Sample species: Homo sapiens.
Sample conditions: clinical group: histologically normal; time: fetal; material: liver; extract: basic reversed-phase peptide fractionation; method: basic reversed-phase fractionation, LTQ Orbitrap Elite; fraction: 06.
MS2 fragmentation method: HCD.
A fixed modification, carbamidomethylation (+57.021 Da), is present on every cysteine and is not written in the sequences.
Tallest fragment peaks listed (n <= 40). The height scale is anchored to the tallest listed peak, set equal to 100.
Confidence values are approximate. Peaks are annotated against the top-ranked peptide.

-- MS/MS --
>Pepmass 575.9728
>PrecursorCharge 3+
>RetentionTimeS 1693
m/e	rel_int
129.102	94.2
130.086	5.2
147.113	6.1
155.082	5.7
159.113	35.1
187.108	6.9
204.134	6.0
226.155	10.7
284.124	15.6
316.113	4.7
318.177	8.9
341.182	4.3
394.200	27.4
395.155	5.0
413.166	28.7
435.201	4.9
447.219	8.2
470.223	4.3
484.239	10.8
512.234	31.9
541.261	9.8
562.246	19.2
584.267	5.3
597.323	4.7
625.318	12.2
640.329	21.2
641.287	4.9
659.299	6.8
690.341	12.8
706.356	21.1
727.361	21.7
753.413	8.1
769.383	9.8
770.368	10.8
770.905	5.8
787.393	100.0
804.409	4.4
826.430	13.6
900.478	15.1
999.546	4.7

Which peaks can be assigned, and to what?
147.113 y1 +K, 204.134 y2 +G, 318.177 y3 +N, 447.219 y4 +E, 562.246 y5 +D, 690.341 y6 +K, 787.393 y7 +P, 394.200 y7^2, 900.478 y8 +I, 999.546 y9 +V, 706.356 y13^2, 187.108 b2 +SV, 727.361 b7, 826.430 b8 +V, 129.102 y1-H2O, 130.086 y1-NH3, 769.383 y7-H2O, 770.368 y7-NH3, 159.113 a2, 155.082 internal PG, 226.155 internal KP, 284.124 internal PGE, 316.113 internal GEE, 341.182 internal PKD, 413.166 internal PGEE, 470.223 internal PKDE, 512.234 internal PGEEV, 584.267 internal PKDEN, 625.318 internal PGEEVI, 641.287 internal PKDENG

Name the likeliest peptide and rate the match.
SVKPGEEVIPKDENGK, high

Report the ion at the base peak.
The peak at m/z 787.393 belongs to y7, i.e. the last 7 residues (PKDENGK), charge 1+.

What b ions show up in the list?
b2, b7 and b8.

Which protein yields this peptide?
Aldo-keto reductase family 1 member C1 (AKR1C1, Q04828), residues 121 to 136; the same sequence is also encoded elsewhere (other genes: 1).